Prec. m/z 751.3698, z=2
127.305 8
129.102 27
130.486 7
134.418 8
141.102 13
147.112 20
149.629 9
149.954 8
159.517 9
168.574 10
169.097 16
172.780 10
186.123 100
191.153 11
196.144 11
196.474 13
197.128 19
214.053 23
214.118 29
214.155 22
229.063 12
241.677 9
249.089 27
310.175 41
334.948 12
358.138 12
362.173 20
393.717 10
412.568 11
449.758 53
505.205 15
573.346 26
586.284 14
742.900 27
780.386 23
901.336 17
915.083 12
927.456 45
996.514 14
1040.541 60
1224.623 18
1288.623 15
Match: NVTM(+15.99)LFENNIYK 99%
Mods: oxidation on M4; Molecular formula: C67H104N16O21S; Bonds covered: 6 of 11; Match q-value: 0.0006; From protein: N-acetylmuramoyl-L-alanine amidase (Fjoh_4585, A5FB32); Position in protein: 317-328; Protein's organism: Flavobacterium johnsoniae; Residues the ladder does not order: N1-V2, T3-M4, E7-I10
Peak labels:
m/z 129.102: y1-H2O
m/z 147.112: y1
m/z 186.123: a2
m/z 214.118: b2
m/z 310.175: y2
m/z 358.138: internal ENN
m/z 362.173: internal TM(+15.99)L
m/z 505.205: internal FENN
m/z 780.386: y6
m/z 927.456: y7
m/z 1040.541: y8
m/z 1224.623: y10-CH4SO
m/z 1288.623: y10

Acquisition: The sample analysed here came from Flavobacterium johnsoniae UW101. Recorded for this sample: strain: UW101; extract: SDS-PAGE gel bands, trypsin digest. The peptides come from proteins digested with trypsin. The measurements were made on Orbitrap Fusion Lumos.